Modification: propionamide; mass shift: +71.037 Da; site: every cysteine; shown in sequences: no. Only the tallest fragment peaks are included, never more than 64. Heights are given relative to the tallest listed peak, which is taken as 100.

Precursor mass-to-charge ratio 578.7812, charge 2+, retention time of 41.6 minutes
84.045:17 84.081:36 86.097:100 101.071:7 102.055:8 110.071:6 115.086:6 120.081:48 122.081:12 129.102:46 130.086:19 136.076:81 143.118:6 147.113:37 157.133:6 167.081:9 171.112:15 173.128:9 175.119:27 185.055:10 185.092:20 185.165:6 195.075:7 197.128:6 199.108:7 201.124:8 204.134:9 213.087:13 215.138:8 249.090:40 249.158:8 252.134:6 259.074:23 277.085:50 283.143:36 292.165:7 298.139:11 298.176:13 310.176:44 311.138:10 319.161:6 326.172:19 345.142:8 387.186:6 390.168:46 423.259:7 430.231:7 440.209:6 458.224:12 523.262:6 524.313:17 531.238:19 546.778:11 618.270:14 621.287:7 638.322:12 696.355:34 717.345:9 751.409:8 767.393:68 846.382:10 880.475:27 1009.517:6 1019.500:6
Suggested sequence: M(+15.99)EIAGDTLYK
Chance of being right: 99%
Modifications: oxidation on M1
Molecular formula: C50H81N11O18S
Calculated mass: 1155.5482 Da
Precursor error: -0.3 ppm
Explained intensity: 64%
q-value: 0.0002
Precursor neutral mass: 1155.548 Da
Residues the ladder does not order: G5-T7
Peak identities:
86.097 imm. L/I
136.076 imm. Y
767.393 y7
277.085 b2
390.168 b3
129.102 y1-H2O
310.176 y2
249.090 a2
147.113 y1
84.081 imm. K-NH3
696.355 y6
880.475 y8
259.074 b2-H2O
130.086 y1-NH3
326.172 b3-CH4SO
84.045 imm. E-H2O
213.087 b2-CH4SO
546.778 prec-CH4SO 2+
345.142 int. AGDT
102.055 imm. E
215.138 int. TL
423.259 y3
292.165 y2-H2O
197.128 int. TL-H2O
1009.517 y9
387.186 int. GDTL

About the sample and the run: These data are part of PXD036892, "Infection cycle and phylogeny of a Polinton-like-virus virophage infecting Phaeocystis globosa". Experimental condition: method: Q Exactive HF. Protein cleavage by trypsin. The method of fragmentation was HCD.